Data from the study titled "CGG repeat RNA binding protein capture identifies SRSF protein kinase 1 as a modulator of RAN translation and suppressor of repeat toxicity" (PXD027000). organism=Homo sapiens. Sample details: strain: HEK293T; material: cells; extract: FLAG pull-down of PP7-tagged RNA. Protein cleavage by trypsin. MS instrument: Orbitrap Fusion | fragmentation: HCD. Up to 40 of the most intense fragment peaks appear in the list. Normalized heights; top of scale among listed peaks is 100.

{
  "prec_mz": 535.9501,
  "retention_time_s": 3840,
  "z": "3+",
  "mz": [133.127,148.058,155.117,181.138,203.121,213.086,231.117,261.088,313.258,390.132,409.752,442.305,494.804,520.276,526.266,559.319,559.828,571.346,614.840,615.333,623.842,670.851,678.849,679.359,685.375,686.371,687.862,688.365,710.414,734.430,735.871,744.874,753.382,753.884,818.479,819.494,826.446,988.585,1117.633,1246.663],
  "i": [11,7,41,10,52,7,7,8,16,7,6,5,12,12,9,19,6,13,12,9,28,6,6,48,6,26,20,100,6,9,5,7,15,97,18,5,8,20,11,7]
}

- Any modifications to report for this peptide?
  Yes, list a SILAC label on K8, a SILAC label on K12 and a heavy SILAC label on R13.

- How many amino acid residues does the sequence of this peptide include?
  Its length is 13 residues.

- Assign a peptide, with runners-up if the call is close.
  #1 VMEEEGLK[Label:2H(4)]DEEK[Label:2H(4)]R[Label:13C(6)]	99%

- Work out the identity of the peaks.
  {"181.138": "y1", "313.258": "y2", "442.305": "y3", "571.346": "y4", "686.371": "y5", "818.479": "y6", "409.752": "y6^2+", "988.585": "y8", "494.804": "y8^2+", "1117.633": "y9", "559.319": "y9^2+", "1246.663": "y10", "623.842": "y10^2+", "688.365": "y11^2+", "753.884": "y12^2+", "231.117": "b2", "614.840": "y10-18^2+", "615.333": "y10-17^2+", "679.359": "y11-18^2+", "744.874": "y12-18^2+", "203.121": "a2", "261.088": "ME internal", "390.132": "MEE internal"}

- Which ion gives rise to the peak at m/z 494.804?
  The annotation at m/z 494.804 is y8^2+, which stands for the last 8 residues (GLKDEEKR), charge 2+.

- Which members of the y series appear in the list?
  y1, y2, y3, y4, y5, y6, y8, y9, y10, y11 and y12.

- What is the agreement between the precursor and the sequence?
  The mass error is +1.4 ppm, as the calculated m/z is 535.9494.

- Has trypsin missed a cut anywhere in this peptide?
  No missed cleavages.